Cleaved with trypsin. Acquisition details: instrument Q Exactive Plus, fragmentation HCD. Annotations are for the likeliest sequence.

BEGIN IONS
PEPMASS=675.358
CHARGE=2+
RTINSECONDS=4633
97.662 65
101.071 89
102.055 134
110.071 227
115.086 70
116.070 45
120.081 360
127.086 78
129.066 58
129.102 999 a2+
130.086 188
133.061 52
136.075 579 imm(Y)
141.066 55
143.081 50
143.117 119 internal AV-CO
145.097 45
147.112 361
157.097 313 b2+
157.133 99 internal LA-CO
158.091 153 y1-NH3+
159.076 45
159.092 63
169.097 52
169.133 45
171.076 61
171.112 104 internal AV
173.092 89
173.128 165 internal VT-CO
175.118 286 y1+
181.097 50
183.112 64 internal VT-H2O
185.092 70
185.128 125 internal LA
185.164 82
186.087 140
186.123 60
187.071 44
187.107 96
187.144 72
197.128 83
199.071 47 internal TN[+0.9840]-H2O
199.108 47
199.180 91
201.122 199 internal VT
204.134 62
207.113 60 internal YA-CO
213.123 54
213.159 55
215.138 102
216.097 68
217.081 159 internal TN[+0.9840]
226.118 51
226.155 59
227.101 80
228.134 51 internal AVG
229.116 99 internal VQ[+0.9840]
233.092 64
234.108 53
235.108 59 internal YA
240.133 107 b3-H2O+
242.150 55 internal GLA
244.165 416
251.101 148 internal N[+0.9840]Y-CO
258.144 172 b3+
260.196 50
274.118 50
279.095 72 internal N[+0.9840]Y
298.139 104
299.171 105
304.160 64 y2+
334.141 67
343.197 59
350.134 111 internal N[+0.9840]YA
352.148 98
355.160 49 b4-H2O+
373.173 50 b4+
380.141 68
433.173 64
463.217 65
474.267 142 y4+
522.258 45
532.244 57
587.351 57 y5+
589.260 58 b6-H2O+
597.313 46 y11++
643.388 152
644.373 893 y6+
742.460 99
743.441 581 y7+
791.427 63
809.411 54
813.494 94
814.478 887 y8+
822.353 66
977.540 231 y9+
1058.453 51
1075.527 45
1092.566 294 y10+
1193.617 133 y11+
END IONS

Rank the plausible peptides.
GVTN[+0.9840]YAVGLAVQ[+0.9840]R
Est. probability: 0.99

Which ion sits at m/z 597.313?
The signal at m/z 597.313 is annotated y11++: the last 11 residues (TNYAVGLAVQR), charge 2+.

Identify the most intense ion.
m/z 129.102 is assigned as a2+, that is, the first 2 residues (GV), charge 1+, minus CO.

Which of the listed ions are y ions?
y1, y2, y4, y5, y6, y7, y8, y9, y10 and y11.